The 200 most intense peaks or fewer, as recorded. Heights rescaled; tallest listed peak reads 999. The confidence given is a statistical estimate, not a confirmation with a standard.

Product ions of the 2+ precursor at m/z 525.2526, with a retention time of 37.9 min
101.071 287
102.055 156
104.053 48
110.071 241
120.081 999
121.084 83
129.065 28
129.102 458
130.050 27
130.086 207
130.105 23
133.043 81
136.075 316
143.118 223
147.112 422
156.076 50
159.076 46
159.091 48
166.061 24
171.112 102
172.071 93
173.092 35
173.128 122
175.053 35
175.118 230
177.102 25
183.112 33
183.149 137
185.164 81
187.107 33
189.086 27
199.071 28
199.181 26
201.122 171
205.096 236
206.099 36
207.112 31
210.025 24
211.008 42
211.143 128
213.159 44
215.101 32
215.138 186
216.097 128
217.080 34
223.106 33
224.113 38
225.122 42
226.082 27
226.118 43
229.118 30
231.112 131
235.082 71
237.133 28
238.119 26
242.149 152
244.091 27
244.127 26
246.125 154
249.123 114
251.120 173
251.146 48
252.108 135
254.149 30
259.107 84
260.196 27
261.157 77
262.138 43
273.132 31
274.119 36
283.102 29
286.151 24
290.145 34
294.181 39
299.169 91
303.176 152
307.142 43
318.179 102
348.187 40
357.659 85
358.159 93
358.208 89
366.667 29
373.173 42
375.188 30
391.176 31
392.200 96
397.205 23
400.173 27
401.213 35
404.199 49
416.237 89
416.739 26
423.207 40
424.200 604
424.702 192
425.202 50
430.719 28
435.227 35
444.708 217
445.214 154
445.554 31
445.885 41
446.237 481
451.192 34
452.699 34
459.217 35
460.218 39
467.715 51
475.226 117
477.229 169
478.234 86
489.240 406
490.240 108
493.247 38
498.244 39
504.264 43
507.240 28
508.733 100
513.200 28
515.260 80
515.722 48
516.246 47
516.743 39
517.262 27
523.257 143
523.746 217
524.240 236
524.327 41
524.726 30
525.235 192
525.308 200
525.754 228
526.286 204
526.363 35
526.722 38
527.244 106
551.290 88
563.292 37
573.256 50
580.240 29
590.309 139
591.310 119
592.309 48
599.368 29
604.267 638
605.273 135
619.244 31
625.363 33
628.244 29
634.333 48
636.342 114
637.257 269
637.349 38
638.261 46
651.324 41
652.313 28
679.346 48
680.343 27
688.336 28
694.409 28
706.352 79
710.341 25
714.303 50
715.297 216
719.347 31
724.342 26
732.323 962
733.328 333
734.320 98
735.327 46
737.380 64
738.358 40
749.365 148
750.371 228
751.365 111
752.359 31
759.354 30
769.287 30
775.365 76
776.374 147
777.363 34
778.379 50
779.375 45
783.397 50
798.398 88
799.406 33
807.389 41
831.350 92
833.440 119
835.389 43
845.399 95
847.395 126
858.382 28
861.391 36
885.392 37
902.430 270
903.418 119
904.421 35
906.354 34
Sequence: FGIQDGEQR (prob. 99%)
Modifications: none | Calculated monoisotopic mass: 1048.4938 Da | Mass error: -3.0 ppm | Share of listed intensity explained: 31% | Bonds covered: 7 of 8 | From protein: Complement C3 (C3, P01024) | Species: Homo sapiens | Observed mass: 1048.491 Da | Cleavage: one end was not made by the enzyme
Marked peaks: 101.071 (imm. Q) | 102.055 (imm. E) | 120.081 (imm. F) | 121.084 (imm. F 13C) | 175.118 (y1) | 177.102 (a2) | 205.096 (b2) | 206.099 (b2 13C) | 286.151 (y2-NH3) | 299.169 (GIQ internal) | 303.176 (y2) | 318.179 (b3) | 357.659 (y6-H2O²⁺) | 366.667 (y6²⁺) | 423.207 (y7²⁺) | 446.237 (b4) | 489.240 (y4) | 490.240 (y4 13C) | 516.246 (prec-H2O²⁺) | 516.743 (prec-H2O²⁺ 13C) | 604.267 (y5) | 605.273 (y5 13C) | 715.297 (y6-NH3) | 732.323 (y6) | 733.328 (y6 13C) | 902.430 (y8)

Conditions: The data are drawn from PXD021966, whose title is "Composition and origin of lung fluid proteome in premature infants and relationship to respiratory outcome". The specimen is from Homo sapiens. Tracheal aspirate supernatants and plasma reduced with DTT, alkylated with iodoacetamide, trypsin digested; label-free nanoUPLC (NanoAcquity) MS/MS on Q Exactive Plus; Protein Prospector quantitation. Sample conditions: material: tracheal aspirate; clinical group: intubated premature infant with lung injury. Peptides were generated by digestion with trypsin. Fragmentation was done with HCD.